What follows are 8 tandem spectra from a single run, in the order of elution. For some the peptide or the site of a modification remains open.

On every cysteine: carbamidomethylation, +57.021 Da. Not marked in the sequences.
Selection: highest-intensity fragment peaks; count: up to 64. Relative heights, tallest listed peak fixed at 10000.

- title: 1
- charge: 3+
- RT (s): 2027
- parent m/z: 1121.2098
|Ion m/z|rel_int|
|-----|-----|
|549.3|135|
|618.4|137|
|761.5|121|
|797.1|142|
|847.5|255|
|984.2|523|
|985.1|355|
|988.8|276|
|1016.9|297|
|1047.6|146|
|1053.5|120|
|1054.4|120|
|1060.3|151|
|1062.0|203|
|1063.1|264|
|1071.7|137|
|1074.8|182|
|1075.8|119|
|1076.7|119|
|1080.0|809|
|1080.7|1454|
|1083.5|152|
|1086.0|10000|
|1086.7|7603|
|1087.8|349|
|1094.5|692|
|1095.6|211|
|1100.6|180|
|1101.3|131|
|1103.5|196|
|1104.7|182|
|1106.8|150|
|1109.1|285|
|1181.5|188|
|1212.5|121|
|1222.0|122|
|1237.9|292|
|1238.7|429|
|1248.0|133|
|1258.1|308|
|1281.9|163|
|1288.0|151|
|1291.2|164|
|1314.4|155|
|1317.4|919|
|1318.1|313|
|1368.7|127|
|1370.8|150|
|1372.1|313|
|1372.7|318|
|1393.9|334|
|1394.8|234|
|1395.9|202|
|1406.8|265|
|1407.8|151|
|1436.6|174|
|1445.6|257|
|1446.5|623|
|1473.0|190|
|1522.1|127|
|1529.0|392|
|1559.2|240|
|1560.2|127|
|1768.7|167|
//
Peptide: DKGGIFYSMGVTQHATGTDGVMSTAN[Deamidated]LAMITGK selected as M+1 0.70; DKGGIFYSMGVTQHATGTDGVMSTANLAMITGK selected as M+2 0.15
Annotation for the leading candidate: 1094.5 y_22-H2O 2+; 984.2 b_19 2+; 1529.0 b_30 2+; 1372.1 y_27 2+; 1406.8 b_28 2+; 1445.6 y_28 2+; 847.5 b_16 2+; 1559.2 y_31 2+; 1062.0 b_21 2+

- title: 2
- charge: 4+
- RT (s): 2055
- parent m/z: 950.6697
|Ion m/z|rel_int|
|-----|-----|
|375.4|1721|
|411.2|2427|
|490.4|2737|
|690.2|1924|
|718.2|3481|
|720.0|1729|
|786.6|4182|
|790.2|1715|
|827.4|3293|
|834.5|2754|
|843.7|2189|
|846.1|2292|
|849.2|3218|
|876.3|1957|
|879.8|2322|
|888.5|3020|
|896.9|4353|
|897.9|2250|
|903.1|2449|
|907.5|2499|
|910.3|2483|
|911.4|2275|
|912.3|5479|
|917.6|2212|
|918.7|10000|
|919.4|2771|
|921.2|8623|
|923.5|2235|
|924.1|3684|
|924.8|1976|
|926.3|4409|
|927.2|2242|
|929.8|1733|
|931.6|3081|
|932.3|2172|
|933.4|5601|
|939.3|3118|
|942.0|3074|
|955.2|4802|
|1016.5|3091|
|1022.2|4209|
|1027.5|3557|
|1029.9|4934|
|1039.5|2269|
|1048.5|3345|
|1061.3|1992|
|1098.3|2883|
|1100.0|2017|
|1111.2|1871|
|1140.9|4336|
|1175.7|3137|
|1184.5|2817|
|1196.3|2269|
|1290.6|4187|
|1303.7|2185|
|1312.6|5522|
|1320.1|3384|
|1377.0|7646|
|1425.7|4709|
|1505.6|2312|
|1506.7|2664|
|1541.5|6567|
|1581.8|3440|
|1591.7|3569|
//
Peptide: MEQNVDETVKEEATEEQTTEEQTAEEAVEDVEK selected as M+2 0.65; MEQN[Deamidated]VDETVKEEATEEQTTEEQTAEEAVEDVEK selected as M+1 0.10
Annotation for the leading candidate: 1377.0 y_24 2+; 1541.5 y_27 2+; 1312.6 y_23 2+; 718.2 y_6; 919.4 a_8; 490.4 y_4; 1505.6 b_26 2+; 846.1 b_7; 1303.7 b_11 or y_23-H2O 2+; 932.3 b_16 2+; 375.4 y_3

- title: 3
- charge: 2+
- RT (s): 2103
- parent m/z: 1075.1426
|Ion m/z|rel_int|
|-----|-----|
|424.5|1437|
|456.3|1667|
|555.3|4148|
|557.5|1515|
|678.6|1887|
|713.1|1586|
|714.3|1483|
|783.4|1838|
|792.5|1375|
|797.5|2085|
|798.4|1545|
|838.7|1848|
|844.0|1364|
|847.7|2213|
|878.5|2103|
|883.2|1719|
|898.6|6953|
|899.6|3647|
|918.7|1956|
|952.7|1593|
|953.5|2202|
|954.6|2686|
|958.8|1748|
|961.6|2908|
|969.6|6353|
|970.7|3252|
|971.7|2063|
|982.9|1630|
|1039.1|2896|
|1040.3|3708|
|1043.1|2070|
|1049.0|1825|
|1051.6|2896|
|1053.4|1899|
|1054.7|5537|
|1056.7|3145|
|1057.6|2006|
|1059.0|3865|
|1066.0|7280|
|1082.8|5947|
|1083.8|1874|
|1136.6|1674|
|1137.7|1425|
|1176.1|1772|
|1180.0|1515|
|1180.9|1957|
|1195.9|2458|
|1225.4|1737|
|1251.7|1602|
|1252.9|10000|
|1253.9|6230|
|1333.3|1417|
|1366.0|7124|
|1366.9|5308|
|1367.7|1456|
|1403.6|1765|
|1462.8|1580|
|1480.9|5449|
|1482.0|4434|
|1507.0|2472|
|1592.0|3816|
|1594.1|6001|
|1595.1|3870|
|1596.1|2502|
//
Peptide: ALEAAVIDLGIIAGQRPIVTK selected as M+1 0.99
Annotation: 1252.9 y_12; 1066.0 parent-H2O 2+; 1366.0 y_13; 898.6 y_8; 969.6 y_9; 1253.9 y_12 M+1; 1594.1 y_15; 1082.8 y_10; 1480.9 y_14; 1366.9 y_13 M+1; 1482.0 y_14 M+1; 555.3 b_6; 1595.1 y_15 M+1; 1592.0 b_16; 899.6 y_8 M+1; 970.7 y_9 M+1; 1039.1 y_20 2+; 1195.9 y_11; 953.5 b_10; 878.5 b_9-H2O; 797.5 y_15 2+; 1083.8 y_10 M+1; 783.4 b_8; 456.3 b_5; 982.9 y_19 2+; 952.7 y_9-NH3; 557.5 y_5

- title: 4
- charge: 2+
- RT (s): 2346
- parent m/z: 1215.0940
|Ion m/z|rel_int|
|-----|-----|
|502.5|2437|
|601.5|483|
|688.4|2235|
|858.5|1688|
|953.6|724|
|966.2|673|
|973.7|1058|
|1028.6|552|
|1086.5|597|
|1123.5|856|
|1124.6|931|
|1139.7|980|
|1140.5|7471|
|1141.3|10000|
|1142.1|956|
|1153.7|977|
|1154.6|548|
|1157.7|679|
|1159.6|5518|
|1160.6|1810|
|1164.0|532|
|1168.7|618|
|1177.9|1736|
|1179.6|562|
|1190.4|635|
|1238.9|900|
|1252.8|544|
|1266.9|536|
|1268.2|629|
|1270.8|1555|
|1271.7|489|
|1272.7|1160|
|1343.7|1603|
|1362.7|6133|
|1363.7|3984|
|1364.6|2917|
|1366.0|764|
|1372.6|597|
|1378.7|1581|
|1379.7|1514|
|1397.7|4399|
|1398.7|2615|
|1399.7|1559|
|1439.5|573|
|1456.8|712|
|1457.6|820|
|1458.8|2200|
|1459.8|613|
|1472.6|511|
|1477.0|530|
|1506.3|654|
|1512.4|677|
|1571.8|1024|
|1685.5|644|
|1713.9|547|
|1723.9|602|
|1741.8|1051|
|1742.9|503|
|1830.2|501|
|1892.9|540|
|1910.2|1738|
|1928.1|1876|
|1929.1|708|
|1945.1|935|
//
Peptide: ELELDSGNIDAIWN[Deamidated]GLSVTPER 0.98
Annotation: 1140.5 b_11-NH3; 1159.6 y_10; 502.5 y_4; 688.4 y_6; 1458.8 y_13; 1928.1 b_18; 1160.6 y_10 M+1; 858.5 b_8 or y_8; 1343.7 y_12; 1270.8 b_12; 1272.7 y_11; 973.7 y_9; 1741.8 b_16; 1571.8 y_14 or b_14; 1139.7 b_11-H2O; 1945.1 y_18; 953.6 b_9-H2O; 1456.8 b_13; 1929.1 b_18 M+1; 1157.7 b_11; 1459.8 y_13 M+1; 1723.9 b_16-H2O; 1086.5 b_10; 1713.9 a_16; 1252.8 b_12-H2O; 1271.7 b_12 M+1; 601.5 y_5

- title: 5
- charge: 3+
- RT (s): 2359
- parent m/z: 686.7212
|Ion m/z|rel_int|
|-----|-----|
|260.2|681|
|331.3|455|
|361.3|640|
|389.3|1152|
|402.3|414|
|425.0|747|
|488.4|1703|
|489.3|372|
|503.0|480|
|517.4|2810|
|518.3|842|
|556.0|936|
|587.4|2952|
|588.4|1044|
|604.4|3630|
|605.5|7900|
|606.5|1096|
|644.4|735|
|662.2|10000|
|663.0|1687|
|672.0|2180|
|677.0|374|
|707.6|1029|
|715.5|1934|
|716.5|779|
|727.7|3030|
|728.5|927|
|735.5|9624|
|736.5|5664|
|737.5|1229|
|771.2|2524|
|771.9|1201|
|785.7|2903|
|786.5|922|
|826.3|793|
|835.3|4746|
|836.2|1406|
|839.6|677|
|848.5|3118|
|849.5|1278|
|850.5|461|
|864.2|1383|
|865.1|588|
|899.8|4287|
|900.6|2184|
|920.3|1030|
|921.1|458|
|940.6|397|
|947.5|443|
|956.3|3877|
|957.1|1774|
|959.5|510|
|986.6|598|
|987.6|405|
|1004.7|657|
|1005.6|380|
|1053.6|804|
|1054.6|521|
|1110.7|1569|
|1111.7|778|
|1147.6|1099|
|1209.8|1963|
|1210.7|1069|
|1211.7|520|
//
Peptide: AFGIVVGAPAGIGVLMSDAALK selected as M+1 0.99
Annotation: 662.2 b_15 2+; 735.5 y_7; 605.5 b_14 2+; 736.5 y_7 M+1; 835.3 y_18 2+; 899.8 b_20 2+; 956.3 b_21 2+; 604.4 y_6; 848.5 y_8; 727.7 b_16 2+; 587.4 b_6; 785.7 y_17 2+; 517.4 y_5; 771.2 b_17 2+; 672.0 y_14 2+; 1209.8 b_14; 715.5 b_8; 488.4 b_5; 1110.7 b_13; 864.2 b_19 2+; 849.5 y_8 M+1; 389.3 b_4; 1210.7 b_14 M+1; 588.4 b_6 M+1; 920.3 y_20 2+; 707.6 y_15 2+; 556.0 b_13 2+; 518.3 y_5 M+1; 1053.6 b_12; 716.5 b_8 M+1; 1111.7 b_13 M+1; 425.0 y_8 2+; 644.4 b_7; 260.2 y_2; 1004.7 y_10; 361.3 a_4; 986.6 y_10-H2O; 1054.6 b_12 M+1; 503.0 y_10 2+; 331.3 y_3; 402.3 y_4; 940.6 b_11; 1005.6 y_10 M+1; 489.3 b_5 M+1

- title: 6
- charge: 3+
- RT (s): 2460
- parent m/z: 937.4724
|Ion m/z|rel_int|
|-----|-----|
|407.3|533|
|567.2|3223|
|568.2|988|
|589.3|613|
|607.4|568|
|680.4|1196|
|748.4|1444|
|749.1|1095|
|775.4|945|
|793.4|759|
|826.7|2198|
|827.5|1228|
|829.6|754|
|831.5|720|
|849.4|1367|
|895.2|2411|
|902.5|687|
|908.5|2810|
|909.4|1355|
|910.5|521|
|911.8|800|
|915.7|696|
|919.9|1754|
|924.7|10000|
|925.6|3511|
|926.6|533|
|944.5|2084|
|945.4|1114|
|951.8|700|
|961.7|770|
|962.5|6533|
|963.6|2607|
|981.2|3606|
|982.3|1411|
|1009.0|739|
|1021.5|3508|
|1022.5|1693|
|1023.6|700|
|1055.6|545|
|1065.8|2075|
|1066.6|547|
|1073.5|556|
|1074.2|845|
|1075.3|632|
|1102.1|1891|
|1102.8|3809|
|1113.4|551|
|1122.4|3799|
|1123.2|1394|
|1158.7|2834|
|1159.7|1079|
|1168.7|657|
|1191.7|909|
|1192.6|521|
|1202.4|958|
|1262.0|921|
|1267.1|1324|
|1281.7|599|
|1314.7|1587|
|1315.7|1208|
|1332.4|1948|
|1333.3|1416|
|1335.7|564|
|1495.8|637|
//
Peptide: ASFSTIGGQIPVGVCGSGIIDLICEMK selected as M+1 0.99
Annotation: 924.7 y_17 2+; 962.5 b_10; 1122.4 b_23 2+; 981.2 y_18 2+; 1021.5 y_8; 567.2 y_4; 1158.7 b_12 or y_22 2+; 908.5 y_7; 963.6 b_10 M+1; 895.2 b_19 2+; 826.7 y_15 2+; 944.5 b_10-H2O; 1065.8 b_22 2+; 1332.4 b_26 2+; 1102.1 y_21 2+; 1022.5 y_8 M+1; 1314.7 b_14; 748.4 y_13 2+; 849.4 b_9; 909.4 y_7 M+1; 1267.1 b_25 2+; 1315.7 b_14 M+1; 680.4 y_5; 568.2 y_4 M+1; 1202.4 b_24 2+; 775.4 y_6-H2O; 1191.7 y_10; 793.4 y_6; 829.6 b_18-H2O 2+; 1009.0 b_21 2+; 831.5 b_9-H2O; 915.7 y_17-H2O 2+; 1495.8 y_13; 589.3 b_6-H2O; 607.4 b_6; 1335.7 y_12; 1073.5 y_20 2+; 407.3 y_3; 1192.6 y_10 M+1

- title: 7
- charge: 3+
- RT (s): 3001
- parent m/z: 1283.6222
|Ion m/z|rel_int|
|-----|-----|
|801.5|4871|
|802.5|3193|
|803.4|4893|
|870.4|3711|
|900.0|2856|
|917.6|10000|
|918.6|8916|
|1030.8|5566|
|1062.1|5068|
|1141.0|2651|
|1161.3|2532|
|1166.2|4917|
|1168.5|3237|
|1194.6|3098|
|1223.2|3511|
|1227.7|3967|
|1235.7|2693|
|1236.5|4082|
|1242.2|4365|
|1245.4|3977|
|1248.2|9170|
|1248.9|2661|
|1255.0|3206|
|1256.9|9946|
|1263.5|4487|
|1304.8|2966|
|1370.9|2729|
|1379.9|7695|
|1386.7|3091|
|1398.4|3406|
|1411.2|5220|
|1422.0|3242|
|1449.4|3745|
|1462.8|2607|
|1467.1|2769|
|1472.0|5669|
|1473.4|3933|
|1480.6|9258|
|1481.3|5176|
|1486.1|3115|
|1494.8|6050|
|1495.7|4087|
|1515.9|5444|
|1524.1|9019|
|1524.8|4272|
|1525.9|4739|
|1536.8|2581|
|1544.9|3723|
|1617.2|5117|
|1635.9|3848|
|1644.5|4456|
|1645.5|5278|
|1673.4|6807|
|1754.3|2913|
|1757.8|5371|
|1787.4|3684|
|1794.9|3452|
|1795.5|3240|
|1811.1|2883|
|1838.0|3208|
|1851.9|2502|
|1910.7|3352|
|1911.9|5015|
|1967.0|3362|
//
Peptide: ITTELGWSPSYTFEQ[Deamidated]GIVETIDWYLNNQDWLK selected as M+1 0.75; ITTELGWSPSYTFEQGIVETIDWYLNNQDWLK selected as M+2 0.05; ITTELGWSPSYTFEQGIVETIDWYLN[Deamidated]NQDWLK selected as M+1 0.05
Annotation for the leading candidate: 917.6 y_7; 1256.9 y_20 2+; 1524.1 y_25 2+; 1379.9 y_10; 1494.8 y_11; 1030.8 y_8; 1911.9 b_17; 803.4 y_6; 801.5 b_7; 1644.5 b_28 2+; 1495.7 y_11 M+1; 1794.9 b_30 2+; 1838.0 y_14; 802.5 b_7 M+1; 900.0 b_16 2+; 1235.7 b_11; 1851.9 b_31 2+

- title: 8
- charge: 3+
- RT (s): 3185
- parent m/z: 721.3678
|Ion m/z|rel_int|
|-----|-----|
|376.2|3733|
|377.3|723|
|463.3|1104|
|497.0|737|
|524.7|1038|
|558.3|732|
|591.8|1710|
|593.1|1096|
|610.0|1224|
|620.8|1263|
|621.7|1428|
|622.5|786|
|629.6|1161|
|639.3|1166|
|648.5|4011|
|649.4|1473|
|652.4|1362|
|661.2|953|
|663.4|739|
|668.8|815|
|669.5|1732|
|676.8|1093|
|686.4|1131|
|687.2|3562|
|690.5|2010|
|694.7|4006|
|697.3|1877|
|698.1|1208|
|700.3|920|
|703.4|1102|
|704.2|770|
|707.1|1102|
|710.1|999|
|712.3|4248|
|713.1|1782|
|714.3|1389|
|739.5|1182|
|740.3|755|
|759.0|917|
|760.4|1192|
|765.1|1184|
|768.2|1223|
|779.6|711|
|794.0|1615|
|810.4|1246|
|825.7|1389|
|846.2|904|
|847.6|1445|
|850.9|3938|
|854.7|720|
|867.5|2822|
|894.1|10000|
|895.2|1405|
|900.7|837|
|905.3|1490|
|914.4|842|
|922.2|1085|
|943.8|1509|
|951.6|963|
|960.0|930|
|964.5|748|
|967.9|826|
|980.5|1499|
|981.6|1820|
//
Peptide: HISGAGGQLDFVLGAYLSN[Deamidated]GGK 0.75
Annotation: 894.1 b_18 2+; 712.3 b_15 2+; 648.5 b_13 2+; 850.9 b_17 2+; 376.2 y_4; 867.5 y_9; 591.8 b_12 2+; 794.0 b_16 2+; 980.5 y_10; 810.4 y_8; 739.5 y_7; 463.3 y_5; 676.8 b_14 2+; 951.6 b_19 2+; 558.3 y_6-H2O

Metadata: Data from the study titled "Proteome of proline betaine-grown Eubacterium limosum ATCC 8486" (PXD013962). The biological source of the sample is Eubacterium limosum. The study asks which enzymes let the human gut acetogen Eubacterium limosum demethylate proline betaine to N-methyl proline. Cells grown on defined medium with proline betaine were profiled by proteomics, and the proteomes were compared with lactate-grown cells to find the proline betaine:tetrahydrofolate methyltransferase system. Experimental condition: strain: ATCC 8486; material: cells; medium: defined medium with 50 mM proline betaine; treatment: growth substrate proline betaine. For digestion, trypsin was used. The peptides were measured on Orbitrap Fusion. Low-resolution MS/MS; allow 0.5 m/z on fragment masses.